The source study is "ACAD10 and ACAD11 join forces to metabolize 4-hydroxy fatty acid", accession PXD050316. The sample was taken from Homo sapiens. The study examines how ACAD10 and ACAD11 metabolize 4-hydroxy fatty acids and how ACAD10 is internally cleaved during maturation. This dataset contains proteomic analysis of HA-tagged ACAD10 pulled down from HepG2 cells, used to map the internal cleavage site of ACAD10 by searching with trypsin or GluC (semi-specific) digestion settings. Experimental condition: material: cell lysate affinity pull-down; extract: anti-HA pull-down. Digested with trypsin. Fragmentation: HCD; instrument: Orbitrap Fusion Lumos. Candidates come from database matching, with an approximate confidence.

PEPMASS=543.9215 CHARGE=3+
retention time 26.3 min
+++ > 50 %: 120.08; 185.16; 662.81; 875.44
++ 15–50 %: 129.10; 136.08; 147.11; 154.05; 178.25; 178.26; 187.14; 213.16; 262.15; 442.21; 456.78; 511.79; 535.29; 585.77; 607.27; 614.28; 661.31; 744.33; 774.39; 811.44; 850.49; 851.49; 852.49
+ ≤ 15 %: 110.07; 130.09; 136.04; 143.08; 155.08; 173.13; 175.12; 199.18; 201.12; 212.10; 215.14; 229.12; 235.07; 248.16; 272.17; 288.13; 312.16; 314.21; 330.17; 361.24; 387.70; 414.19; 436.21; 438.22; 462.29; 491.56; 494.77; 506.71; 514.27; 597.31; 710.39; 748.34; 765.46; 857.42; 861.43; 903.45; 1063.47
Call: ASFPGPSELHSED(+14.02)SR
Est. probability: 55%
Also possible: ASFPGPSELHSE(+14.02)DSR (35%)
Source protein: Growth/differentiation factor 15 (GDF15, Q99988)
Position in protein: 38-52
Species: Homo sapiens
Observed mass: 1628.743 Da
Explained peaks under the best match: {"y1 +R": 175.12, "y2 +S": 262.15, "y5 +SED(+14.02)": 607.27, "y6 +H": 744.33, "y7 +L": 857.42, "y10++ +PSE": 585.77, "y11++ +G": 614.28, "y12++ +P": 662.81, "b3-H2O": 288.13, "b5-H2O": 442.21, "SEL-H2O internal": 312.16, "SEL internal": 330.17, "Imm-H": 110.07, "Imm-F": 120.08}